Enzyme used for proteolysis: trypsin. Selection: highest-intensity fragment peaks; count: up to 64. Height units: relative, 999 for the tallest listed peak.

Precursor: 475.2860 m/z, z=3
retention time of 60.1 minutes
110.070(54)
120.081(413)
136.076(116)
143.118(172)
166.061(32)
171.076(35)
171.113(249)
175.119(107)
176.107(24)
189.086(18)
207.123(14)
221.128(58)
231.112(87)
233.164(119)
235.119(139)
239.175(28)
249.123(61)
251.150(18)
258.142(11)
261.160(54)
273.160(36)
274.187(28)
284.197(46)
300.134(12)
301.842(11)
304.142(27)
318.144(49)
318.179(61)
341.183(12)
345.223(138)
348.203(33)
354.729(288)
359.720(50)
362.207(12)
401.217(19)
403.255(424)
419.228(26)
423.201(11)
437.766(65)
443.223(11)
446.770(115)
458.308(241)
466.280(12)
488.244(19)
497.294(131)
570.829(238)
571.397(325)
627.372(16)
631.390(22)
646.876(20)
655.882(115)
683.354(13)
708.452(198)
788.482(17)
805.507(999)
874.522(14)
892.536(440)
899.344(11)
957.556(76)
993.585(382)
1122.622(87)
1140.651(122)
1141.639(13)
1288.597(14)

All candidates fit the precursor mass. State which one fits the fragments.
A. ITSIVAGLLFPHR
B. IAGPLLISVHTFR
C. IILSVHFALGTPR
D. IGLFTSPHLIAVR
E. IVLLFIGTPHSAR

IGLFTSPHLIAVR, choice D. Matched b and y ions stand at 2 for A, 2 for B, 2 for C, 19 for D and 2 for E.

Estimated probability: 99%
Peak labels: {"110.07": "immonium H", "120.08": "immonium F", "143.12": "a2", "171.08": "internal-TS-H2O", "171.11": "b2", "175.12": "y1", "189.09": "internal-TS", "207.12": "internal-PH-CO", "221.13": "internal-FT-CO", "231.11": "internal-FT-H2O", "233.16": "internal-LF-CO", "235.12": "internal-PH", "249.12": "internal-FT", "251.15": "internal-HL", "261.16": "internal-LF", "274.19": "y2", "284.20": "b3", "318.18": "internal-GLF", "345.22": "y3", "348.20": "internal-PHL", "354.73": "y6(2+)", "362.21": "internal-LFT", "403.26": "y7(2+)", "419.23": "internal-GLFT", "423.20": "internal-TSPH", "437.77": "y8-H2O(2+)", "446.77": "y8(2+)", "458.31": "y4", "497.29": "y9(2+)", "570.83": "y10(2+)", "571.40": "y5", "627.37": "y11(2+)", "631.39": "internal-PHLIAV", "646.88": "y12-H2O(2+)", "655.88": "y12(2+)", "708.45": "y6", "788.48": "y7-NH3", "805.51": "y7", "874.52": "y8-H2O", "892.54": "y8", "993.59": "y9", "1140.65": "y10"}